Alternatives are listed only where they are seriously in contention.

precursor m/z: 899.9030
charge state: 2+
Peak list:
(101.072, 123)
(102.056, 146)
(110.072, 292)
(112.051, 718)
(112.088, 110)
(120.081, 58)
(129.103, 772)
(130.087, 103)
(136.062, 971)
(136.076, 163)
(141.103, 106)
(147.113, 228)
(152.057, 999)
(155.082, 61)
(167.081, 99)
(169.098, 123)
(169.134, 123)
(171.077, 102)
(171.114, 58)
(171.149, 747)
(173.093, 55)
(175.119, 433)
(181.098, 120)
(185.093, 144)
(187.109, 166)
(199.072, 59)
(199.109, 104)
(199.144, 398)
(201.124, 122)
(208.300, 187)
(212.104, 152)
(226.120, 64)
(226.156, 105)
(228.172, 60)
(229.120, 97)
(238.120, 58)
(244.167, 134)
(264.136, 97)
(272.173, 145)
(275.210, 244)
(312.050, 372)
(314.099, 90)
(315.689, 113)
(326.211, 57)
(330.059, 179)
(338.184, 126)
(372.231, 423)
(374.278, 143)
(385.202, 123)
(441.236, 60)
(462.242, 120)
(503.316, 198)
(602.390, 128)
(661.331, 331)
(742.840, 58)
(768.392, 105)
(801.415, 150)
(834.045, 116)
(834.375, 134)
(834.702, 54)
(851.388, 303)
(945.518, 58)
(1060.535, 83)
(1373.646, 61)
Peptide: VVEDS(+79.97)EDDEVVEVKK [99%]
PTMs: phosphorylation on S5; Elemental formula: C72H120N17O34P; Precursor error: -0.4 ppm; Bonds covered: 8 of 14; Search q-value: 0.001; Protein match: Replication factor C subunit 1 (NCU06767, Q7SCC0); Protein positions: 40-54; Precursor neutral mass: 1797.791 Da
Fragment annotation: 102.056 -> E immonium | 129.103 -> y1-H2O | 130.087 -> y1-NH3 | 147.113 -> y1 | 171.149 -> a2 | 199.144 -> b2 | 275.210 -> y2 | 374.278 -> y3 | 503.316 -> y4 | 602.390 -> y5 | 945.518 -> y8 | 1060.535 -> y9 | 1373.646 -> y12-H3PO4

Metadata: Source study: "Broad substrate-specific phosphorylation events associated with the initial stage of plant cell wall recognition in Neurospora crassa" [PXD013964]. The biological source of the sample is Neurospora crassa. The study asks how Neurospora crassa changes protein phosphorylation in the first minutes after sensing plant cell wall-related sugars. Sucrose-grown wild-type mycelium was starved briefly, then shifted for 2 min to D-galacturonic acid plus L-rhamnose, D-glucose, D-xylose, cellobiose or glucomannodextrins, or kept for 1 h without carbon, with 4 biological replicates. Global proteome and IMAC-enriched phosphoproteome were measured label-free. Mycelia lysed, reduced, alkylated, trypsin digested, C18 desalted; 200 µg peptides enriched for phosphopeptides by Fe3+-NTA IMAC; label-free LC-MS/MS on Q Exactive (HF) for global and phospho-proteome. Digestion: trypsin.